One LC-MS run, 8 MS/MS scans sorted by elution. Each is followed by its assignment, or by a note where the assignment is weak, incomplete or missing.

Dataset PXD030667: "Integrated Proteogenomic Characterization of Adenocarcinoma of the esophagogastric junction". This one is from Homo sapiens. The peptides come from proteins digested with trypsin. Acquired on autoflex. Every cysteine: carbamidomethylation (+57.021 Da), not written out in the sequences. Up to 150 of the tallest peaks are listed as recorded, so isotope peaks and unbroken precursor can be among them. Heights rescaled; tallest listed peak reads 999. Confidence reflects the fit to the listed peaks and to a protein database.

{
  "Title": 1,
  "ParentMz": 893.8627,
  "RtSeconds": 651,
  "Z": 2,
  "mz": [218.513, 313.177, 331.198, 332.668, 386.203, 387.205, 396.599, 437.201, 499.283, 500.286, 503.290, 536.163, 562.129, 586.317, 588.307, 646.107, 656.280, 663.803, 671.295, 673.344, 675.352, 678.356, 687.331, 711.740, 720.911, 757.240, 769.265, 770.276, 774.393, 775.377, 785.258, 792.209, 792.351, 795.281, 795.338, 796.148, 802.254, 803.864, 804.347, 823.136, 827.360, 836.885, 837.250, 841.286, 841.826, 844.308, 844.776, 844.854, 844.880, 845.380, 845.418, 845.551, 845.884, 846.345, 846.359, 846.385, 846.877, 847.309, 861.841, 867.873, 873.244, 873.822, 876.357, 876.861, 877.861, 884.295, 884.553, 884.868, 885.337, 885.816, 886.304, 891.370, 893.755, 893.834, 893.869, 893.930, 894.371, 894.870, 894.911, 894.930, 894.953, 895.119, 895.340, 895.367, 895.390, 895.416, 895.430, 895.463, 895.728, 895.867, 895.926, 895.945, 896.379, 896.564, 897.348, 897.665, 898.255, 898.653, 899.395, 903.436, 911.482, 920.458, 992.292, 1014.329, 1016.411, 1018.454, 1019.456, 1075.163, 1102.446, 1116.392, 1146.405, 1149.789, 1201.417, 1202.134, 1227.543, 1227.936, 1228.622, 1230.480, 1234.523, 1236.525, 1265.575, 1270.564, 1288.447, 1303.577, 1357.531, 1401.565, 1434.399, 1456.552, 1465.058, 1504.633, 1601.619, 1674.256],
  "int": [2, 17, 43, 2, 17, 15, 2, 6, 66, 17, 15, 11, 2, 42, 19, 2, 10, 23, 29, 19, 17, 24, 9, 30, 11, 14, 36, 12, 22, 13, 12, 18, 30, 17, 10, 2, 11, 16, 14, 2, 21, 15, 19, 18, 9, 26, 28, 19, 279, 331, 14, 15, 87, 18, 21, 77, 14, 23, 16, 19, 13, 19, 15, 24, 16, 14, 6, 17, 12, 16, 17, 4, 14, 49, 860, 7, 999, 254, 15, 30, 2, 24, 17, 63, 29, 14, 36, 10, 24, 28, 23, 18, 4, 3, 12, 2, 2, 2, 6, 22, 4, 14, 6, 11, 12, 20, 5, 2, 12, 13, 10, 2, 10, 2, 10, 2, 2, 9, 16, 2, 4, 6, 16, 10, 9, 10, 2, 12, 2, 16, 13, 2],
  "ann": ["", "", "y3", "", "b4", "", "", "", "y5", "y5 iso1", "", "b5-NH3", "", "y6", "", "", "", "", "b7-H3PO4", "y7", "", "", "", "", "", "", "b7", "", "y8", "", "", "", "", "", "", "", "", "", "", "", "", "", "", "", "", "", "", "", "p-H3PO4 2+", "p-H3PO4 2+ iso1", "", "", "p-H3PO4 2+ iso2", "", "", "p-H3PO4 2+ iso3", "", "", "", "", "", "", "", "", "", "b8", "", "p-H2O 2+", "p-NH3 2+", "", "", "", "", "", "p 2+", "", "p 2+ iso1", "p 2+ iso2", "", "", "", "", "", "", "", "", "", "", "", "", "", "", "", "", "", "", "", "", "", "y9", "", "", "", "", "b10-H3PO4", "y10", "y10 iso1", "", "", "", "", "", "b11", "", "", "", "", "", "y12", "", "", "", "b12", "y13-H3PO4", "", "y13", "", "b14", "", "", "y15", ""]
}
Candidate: GKAES[Phospho]SEDETSSPAPSK - 0.90; or GKAESS[Phospho]EDETSSPAPSK - 0.10
Matched intensity: 71%; Backbone bonds with an ion: 10 of 16; Order taken from the database: G1-K2, A3-E4, S6-E7, P13-A14, P15-K17

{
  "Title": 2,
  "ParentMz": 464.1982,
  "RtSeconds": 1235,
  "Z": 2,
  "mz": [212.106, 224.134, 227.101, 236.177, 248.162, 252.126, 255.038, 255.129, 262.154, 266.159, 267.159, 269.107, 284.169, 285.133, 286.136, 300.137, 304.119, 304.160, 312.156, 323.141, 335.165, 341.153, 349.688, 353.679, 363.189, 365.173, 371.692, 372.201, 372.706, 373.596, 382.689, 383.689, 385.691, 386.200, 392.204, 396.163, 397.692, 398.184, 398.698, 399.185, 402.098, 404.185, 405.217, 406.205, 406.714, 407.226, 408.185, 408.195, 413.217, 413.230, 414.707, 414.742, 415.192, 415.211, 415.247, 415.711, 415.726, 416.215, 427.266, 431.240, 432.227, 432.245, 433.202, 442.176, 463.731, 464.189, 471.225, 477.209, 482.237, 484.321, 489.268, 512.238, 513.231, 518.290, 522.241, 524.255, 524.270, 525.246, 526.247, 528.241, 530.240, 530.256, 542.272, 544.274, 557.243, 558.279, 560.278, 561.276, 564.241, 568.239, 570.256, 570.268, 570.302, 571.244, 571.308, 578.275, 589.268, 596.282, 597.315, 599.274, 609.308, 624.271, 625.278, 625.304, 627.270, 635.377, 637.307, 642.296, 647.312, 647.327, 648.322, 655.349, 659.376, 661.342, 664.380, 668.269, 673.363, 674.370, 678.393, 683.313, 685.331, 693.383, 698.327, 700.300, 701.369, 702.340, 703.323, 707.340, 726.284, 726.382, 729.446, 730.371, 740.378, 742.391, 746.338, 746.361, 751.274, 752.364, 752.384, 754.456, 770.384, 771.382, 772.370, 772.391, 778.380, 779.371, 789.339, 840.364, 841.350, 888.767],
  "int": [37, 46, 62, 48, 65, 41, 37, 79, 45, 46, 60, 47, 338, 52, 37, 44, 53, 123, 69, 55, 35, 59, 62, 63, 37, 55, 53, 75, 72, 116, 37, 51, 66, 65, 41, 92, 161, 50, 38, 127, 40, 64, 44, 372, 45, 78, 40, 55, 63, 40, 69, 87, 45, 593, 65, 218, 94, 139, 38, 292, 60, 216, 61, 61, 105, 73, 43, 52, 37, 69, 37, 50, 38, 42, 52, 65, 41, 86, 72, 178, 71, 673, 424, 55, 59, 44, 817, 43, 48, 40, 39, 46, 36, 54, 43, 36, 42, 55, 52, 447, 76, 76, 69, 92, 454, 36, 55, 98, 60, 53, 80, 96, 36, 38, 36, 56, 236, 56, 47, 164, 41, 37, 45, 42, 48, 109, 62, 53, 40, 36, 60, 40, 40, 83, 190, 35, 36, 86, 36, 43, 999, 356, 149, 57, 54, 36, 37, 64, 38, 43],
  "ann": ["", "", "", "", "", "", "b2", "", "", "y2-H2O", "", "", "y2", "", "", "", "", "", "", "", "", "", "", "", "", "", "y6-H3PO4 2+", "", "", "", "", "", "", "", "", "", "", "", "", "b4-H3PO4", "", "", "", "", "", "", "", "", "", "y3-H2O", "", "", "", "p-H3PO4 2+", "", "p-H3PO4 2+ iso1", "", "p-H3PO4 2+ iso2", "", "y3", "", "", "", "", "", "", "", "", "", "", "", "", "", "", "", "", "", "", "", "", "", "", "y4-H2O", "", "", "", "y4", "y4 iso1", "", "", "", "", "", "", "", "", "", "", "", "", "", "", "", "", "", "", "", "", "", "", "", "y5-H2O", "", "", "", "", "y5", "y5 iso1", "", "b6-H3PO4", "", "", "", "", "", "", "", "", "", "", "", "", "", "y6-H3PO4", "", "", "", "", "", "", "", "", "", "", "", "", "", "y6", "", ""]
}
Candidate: SS[Phospho]LEFHK - 0.70; or S[Phospho]SLEFHK - 0.30

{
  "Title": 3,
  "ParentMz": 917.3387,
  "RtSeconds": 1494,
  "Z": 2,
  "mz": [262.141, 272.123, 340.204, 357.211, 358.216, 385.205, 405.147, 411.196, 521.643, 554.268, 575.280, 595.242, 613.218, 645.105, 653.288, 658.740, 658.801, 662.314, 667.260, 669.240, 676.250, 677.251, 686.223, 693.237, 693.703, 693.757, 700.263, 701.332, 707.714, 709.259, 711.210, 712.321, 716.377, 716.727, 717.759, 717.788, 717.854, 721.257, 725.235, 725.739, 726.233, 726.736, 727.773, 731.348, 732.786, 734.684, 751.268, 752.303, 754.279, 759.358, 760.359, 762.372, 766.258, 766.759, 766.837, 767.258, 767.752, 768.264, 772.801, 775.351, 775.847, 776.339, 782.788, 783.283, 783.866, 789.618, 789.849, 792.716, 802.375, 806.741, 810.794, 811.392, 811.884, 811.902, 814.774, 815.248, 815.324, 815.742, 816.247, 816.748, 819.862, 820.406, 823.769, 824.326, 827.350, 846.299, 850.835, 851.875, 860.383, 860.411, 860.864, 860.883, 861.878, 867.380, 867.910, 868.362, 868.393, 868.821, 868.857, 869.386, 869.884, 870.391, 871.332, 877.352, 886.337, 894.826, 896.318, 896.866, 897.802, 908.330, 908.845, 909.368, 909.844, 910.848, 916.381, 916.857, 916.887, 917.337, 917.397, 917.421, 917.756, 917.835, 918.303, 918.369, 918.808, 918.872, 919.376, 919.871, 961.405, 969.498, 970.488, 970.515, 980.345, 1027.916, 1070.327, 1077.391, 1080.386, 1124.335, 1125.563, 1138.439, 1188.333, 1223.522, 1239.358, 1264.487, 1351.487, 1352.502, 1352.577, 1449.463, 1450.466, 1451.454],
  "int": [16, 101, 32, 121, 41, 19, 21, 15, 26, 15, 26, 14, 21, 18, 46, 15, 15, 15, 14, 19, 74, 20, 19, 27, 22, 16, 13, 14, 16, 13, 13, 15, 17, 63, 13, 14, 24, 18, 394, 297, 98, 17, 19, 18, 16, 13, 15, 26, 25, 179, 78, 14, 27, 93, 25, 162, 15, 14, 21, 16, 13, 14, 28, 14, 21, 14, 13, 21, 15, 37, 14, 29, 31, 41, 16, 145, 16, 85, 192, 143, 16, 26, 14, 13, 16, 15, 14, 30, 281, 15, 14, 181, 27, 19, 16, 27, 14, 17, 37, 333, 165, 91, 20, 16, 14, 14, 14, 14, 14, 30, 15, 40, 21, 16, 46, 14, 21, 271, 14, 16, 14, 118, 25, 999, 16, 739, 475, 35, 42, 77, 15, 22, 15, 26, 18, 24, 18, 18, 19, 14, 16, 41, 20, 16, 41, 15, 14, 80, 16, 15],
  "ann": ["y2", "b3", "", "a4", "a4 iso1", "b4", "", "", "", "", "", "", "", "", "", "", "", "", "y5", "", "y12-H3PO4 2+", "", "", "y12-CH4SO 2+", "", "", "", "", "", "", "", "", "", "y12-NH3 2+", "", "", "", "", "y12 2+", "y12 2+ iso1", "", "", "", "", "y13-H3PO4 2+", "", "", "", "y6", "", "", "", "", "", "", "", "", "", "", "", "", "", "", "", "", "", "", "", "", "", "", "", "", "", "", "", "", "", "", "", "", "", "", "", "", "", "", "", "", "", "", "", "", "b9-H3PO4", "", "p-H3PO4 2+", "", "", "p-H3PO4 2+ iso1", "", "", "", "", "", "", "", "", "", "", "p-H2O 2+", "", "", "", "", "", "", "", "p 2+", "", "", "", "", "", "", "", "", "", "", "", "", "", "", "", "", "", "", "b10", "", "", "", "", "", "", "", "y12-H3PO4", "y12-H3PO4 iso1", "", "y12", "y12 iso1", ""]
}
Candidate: VDGIPNDS[Phospho]SDSEM[Oxidation]EDK - 0.55; or VDGIPNDSS[Phospho]DSEM[Oxidation]EDK - 0.30

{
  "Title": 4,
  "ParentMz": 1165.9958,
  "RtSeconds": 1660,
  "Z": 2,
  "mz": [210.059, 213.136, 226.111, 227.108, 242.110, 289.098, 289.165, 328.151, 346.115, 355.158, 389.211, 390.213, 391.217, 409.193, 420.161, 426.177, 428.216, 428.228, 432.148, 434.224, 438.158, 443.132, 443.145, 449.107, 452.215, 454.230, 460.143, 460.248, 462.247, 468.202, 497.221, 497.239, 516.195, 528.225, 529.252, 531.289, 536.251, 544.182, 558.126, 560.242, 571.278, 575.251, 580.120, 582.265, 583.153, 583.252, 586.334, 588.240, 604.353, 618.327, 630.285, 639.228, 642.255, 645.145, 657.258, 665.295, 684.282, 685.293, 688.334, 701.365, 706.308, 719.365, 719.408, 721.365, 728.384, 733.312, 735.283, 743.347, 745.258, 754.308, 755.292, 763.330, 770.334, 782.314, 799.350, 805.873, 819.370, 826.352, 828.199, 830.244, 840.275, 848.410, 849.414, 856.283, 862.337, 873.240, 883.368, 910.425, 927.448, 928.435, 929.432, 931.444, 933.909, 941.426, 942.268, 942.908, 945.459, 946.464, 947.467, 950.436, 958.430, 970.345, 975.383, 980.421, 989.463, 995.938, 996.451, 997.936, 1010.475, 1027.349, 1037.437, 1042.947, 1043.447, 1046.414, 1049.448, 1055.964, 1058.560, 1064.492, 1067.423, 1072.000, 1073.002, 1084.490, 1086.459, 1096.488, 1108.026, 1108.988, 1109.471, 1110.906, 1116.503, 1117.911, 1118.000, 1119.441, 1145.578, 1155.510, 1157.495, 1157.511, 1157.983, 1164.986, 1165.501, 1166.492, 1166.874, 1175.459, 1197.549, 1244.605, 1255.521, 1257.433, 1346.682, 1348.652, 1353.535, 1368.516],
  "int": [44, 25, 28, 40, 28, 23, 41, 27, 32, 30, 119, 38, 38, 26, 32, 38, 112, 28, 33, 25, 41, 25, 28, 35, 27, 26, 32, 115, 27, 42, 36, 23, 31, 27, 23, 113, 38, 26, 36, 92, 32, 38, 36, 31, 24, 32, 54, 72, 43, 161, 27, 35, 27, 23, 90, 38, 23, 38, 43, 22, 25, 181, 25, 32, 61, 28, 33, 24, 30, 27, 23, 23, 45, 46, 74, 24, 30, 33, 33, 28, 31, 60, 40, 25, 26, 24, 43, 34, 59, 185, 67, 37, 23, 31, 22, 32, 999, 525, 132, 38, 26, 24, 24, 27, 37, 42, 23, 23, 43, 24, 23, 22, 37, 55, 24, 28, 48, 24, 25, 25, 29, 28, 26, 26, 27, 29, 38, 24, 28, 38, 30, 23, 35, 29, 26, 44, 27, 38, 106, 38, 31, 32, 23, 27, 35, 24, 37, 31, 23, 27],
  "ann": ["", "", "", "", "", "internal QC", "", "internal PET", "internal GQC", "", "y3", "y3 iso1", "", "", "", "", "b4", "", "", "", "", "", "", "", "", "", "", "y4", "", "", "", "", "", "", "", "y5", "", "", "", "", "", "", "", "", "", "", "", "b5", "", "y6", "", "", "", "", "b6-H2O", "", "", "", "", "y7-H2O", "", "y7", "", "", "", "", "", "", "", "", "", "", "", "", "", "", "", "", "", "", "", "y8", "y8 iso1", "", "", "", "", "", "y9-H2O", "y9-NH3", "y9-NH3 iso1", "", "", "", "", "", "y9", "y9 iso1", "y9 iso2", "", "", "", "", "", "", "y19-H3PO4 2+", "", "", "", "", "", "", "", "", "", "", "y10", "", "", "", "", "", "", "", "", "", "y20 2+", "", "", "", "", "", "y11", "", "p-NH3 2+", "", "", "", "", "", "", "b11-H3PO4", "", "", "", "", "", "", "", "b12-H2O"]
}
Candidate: LEGQCSTES[Phospho]NSLPETSAANQK - 0.60; or LEGQCS[Phospho]TESNSLPETSAANQK - 0.25; or LEGQCST[Phospho]ESNSLPETSAANQK - 0.10

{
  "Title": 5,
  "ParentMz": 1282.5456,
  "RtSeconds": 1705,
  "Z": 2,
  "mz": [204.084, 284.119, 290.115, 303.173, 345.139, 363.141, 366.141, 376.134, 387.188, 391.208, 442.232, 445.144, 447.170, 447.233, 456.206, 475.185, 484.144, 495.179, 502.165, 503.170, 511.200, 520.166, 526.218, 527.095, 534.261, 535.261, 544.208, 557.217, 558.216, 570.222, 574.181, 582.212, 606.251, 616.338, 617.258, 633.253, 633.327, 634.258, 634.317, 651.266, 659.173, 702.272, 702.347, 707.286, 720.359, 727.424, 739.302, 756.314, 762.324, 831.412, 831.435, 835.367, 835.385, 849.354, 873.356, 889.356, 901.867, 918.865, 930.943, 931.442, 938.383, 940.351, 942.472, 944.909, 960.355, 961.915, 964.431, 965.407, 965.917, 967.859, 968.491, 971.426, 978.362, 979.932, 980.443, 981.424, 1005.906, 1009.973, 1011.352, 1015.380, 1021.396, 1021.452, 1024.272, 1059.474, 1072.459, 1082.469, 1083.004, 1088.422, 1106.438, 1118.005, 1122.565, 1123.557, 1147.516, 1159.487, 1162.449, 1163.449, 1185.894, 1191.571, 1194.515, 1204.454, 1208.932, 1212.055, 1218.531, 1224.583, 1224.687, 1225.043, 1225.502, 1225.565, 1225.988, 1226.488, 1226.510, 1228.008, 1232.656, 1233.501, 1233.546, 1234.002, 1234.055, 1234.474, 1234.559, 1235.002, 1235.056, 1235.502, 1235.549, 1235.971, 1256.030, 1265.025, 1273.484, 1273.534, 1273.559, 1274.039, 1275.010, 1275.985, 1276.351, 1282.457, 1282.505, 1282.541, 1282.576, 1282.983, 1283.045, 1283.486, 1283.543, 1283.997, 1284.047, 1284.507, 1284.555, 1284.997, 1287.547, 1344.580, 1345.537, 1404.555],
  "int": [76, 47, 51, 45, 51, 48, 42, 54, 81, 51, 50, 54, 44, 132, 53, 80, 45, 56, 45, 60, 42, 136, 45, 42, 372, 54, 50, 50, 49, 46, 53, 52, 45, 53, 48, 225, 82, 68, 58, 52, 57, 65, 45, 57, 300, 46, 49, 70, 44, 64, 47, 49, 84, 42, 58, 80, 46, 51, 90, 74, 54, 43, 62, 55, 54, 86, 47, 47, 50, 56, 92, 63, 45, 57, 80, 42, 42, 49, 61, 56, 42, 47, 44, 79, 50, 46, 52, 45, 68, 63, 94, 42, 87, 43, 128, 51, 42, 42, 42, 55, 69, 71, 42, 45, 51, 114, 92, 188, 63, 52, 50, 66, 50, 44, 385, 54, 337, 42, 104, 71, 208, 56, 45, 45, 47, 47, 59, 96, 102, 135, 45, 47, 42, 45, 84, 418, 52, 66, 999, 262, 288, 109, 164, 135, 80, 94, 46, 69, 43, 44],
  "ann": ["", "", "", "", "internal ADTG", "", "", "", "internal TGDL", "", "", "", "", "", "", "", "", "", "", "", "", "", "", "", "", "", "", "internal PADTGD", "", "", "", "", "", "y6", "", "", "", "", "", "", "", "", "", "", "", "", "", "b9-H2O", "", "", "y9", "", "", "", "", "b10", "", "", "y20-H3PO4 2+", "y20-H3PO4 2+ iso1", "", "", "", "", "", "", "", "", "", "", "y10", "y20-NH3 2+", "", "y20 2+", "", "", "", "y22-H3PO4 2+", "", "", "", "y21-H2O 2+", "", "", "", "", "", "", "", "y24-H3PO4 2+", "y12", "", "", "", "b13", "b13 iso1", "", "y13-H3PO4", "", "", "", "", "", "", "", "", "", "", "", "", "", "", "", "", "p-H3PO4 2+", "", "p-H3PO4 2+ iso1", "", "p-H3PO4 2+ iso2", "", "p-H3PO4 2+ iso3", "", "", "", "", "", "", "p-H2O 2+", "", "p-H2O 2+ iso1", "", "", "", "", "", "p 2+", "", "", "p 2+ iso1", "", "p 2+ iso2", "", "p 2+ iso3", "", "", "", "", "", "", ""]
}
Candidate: SSGSEGTPADTGDLS[Phospho]PGHGASAPSVSR - 0.90
Matched intensity: 35%; Backbone bonds with an ion: 7 of 26; Order taken from the database: S1-T7, P8-D10, T11-D13, L14-S15, P16-G17, G19-S21, A22-R27

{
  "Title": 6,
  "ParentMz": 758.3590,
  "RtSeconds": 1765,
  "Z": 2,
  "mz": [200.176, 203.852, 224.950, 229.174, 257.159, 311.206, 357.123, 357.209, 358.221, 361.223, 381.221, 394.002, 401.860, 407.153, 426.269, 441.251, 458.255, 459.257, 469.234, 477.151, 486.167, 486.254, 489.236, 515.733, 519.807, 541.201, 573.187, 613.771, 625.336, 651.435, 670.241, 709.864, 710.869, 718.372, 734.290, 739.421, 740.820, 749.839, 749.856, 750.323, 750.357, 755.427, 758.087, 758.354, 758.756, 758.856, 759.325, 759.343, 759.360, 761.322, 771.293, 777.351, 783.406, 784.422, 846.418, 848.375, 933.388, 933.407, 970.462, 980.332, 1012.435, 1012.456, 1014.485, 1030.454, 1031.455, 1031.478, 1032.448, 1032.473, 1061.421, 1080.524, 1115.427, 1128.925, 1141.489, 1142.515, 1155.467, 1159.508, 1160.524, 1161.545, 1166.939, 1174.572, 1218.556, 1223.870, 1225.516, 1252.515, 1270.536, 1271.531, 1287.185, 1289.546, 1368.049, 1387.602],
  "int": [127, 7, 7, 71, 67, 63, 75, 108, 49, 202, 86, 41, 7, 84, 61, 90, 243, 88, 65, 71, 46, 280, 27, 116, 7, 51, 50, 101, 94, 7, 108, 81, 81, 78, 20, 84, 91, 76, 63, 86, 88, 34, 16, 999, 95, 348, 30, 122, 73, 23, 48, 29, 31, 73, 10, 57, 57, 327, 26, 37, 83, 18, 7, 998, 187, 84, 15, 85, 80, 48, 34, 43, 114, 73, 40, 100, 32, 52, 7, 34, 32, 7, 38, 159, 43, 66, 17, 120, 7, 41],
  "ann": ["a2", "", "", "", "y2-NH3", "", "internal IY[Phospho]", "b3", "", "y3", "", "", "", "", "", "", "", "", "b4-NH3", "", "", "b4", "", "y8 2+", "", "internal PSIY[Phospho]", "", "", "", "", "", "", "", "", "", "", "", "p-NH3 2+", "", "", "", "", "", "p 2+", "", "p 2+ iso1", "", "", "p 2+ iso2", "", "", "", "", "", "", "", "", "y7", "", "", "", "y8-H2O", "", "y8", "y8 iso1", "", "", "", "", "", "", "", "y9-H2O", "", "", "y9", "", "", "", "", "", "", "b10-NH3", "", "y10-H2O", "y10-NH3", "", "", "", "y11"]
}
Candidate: KVEEPSIY[Phospho]ESVR - 0.90
Matched intensity: 54%; Backbone bonds with an ion: 5 of 11; Order taken from the database: V2-E3, S6-E9, S10-R12

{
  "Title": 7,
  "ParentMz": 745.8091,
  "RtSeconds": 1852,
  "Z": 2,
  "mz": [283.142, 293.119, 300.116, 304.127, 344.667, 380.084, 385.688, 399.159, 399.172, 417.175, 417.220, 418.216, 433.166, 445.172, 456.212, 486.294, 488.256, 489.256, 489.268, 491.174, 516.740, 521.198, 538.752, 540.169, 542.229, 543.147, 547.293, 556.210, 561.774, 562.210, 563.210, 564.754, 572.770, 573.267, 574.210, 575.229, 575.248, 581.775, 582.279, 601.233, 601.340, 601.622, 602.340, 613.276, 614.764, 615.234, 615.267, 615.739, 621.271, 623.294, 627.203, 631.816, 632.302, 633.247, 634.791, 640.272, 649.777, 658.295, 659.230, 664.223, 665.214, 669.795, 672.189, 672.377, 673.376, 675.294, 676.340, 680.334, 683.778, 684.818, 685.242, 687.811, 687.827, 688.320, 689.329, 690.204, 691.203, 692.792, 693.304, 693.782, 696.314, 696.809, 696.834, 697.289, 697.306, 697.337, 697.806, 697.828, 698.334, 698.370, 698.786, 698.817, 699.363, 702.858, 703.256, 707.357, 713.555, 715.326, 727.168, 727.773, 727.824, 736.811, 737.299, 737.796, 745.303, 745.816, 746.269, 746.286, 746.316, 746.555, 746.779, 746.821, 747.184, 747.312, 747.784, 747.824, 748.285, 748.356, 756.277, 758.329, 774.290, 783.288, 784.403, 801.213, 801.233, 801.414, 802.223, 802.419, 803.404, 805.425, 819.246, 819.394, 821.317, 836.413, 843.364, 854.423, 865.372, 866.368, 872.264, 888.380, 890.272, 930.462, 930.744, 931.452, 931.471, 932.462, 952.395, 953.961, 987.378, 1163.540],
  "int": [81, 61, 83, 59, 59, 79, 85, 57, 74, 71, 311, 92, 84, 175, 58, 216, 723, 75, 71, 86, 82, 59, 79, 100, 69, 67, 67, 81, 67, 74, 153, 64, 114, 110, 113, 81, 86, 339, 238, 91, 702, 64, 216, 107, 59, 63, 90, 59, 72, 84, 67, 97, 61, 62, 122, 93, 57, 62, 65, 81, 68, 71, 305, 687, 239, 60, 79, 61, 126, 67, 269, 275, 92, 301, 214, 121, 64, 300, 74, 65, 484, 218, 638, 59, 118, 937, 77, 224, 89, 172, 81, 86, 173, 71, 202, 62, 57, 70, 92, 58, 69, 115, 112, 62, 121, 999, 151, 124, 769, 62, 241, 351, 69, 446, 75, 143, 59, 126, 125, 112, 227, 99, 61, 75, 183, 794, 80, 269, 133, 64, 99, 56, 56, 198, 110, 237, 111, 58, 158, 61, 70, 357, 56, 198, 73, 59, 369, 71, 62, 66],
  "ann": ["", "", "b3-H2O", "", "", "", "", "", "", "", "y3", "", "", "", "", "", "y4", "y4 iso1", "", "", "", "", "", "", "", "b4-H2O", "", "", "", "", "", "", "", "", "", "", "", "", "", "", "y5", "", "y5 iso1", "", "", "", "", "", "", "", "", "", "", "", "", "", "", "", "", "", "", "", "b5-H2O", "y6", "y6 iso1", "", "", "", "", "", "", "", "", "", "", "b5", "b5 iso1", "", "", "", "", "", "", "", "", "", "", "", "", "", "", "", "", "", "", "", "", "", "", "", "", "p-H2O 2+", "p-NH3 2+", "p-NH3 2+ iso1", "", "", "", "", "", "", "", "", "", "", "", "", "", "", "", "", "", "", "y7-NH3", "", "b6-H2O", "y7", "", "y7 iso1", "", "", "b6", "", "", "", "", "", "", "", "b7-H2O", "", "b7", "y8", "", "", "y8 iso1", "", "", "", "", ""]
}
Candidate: ETSY[Phospho]EEALANQR - 0.70; or ETS[Phospho]YEEALANQR - 0.25; or ET[Phospho]SYEEALANQR - 0.05

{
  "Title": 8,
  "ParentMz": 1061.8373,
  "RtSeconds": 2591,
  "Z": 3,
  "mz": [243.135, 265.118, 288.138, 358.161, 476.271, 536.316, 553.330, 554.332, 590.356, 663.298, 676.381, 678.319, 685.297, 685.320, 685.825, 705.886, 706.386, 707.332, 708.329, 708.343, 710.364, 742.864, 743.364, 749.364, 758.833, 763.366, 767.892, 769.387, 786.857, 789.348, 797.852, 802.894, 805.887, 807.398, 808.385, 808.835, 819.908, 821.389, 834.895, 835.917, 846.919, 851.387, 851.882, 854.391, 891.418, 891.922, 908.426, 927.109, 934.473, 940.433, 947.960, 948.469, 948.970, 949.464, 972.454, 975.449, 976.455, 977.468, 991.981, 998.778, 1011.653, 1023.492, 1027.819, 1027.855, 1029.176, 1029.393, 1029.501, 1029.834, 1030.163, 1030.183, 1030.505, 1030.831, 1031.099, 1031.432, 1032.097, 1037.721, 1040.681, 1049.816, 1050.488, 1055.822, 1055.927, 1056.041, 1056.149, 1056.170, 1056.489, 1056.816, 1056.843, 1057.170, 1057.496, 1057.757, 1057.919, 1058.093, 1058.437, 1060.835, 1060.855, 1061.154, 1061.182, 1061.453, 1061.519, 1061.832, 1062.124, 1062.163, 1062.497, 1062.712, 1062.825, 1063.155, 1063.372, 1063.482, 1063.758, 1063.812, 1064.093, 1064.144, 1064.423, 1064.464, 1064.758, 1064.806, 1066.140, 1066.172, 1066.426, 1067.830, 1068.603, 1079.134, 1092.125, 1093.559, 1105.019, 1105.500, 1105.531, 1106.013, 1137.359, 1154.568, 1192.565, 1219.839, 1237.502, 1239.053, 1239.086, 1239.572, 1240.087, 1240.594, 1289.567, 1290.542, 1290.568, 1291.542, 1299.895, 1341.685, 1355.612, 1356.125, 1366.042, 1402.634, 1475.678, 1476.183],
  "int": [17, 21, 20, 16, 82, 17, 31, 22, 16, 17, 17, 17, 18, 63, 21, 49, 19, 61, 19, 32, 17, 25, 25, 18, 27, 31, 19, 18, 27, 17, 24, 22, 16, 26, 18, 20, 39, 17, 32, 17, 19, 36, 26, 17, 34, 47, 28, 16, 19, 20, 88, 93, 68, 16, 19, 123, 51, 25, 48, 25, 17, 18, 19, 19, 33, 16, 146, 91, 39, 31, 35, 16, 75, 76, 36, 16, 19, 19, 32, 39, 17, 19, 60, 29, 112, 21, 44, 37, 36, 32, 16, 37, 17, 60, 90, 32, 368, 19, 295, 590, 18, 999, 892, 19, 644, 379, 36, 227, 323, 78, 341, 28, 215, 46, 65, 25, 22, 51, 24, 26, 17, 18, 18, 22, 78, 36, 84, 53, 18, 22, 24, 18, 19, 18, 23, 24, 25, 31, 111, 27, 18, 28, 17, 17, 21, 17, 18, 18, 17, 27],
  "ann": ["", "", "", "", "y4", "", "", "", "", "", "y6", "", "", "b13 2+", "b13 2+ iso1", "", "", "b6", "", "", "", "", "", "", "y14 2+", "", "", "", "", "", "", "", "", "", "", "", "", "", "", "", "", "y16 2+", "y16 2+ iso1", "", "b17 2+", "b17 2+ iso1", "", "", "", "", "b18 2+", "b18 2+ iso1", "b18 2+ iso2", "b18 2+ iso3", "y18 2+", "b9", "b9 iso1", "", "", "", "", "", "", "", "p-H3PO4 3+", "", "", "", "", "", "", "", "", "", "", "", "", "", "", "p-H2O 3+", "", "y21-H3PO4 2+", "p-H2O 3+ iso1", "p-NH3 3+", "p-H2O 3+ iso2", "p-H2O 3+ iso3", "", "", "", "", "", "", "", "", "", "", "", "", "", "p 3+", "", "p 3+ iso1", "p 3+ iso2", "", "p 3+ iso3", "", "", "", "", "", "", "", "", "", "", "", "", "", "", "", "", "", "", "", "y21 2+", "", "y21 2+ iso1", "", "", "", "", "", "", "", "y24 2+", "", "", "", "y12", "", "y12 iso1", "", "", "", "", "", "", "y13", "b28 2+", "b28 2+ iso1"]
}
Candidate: TGQEYKPGNPPAEIGQNISSNS[Phospho]SASILESK - 0.30; or TGQEYKPGNPPAEIGQNISSNSS[Phospho]ASILESK - 0.25; or TGQEYKPGNPPAEIGQNISS[Phospho]NSSASILESK - 0.20; or TGQEYKPGNPPAEIGQNIS[Phospho]SNSSASILESK - 0.10